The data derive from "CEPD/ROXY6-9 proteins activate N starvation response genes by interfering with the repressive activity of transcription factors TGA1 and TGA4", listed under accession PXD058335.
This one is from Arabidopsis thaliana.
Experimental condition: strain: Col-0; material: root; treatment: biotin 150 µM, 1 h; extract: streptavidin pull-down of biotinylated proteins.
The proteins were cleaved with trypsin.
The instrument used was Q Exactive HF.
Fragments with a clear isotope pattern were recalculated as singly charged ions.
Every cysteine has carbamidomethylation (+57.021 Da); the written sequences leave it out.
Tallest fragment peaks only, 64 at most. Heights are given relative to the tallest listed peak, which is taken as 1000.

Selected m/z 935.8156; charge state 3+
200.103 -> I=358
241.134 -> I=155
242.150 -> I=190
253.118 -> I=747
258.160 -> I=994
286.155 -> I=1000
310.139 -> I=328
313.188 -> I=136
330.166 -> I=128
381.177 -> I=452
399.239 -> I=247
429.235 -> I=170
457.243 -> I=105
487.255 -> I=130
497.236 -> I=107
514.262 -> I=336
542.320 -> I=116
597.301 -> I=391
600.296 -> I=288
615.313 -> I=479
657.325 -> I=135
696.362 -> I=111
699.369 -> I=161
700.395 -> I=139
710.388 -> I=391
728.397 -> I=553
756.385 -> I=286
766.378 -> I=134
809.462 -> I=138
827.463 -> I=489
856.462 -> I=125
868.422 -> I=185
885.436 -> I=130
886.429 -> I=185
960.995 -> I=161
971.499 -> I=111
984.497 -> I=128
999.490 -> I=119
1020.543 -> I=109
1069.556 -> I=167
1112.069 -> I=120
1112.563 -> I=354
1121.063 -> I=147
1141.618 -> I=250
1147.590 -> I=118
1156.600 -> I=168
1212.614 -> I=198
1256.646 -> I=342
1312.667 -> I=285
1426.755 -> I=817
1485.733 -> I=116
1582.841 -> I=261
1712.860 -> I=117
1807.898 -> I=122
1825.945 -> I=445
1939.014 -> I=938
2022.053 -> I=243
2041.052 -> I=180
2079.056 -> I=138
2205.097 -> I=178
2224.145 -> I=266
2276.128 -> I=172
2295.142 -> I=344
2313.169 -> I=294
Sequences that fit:
1) WVIDTIVGKEDGIGVENLTGSGAIAGAY	50%
2) WVIDTIVGKEDGLGVENLTGSGAIAGAY	50%
Measured neutral mass: 2804.425 Da
Fragment assignments, taking the likeliest candidate:
200.103	int(AGA)
242.150	int(GAI)
253.118	y2
258.160	a2
286.155	b2
310.139	y3
313.188	int(GAIA)
330.166	int(IDT)
381.177	y4
399.239	b3
429.235	int(VIDT)
514.262	b4
597.301	b5-H2O
615.313	b5
710.388	b6-H2O
728.397	b6
766.378	y9
809.462	b7-H2O
827.463	b7
856.462	b16++
960.995	b18-H2O++
1020.543	b19++
1112.069	b22-H2O++
1112.563	b22-NH3++
1121.063	b22++
1141.618	b10
1147.590	b23-H2O++
1156.600	b23++
1256.646	b11
1312.667	b27++
1426.755	b13
1582.841	b15
1807.898	b17-H2O
1825.945	b17
1939.014	b18
2022.053	b19-H2O
2079.056	b20-H2O
2224.145	b22-NH3
2295.142	b23-NH3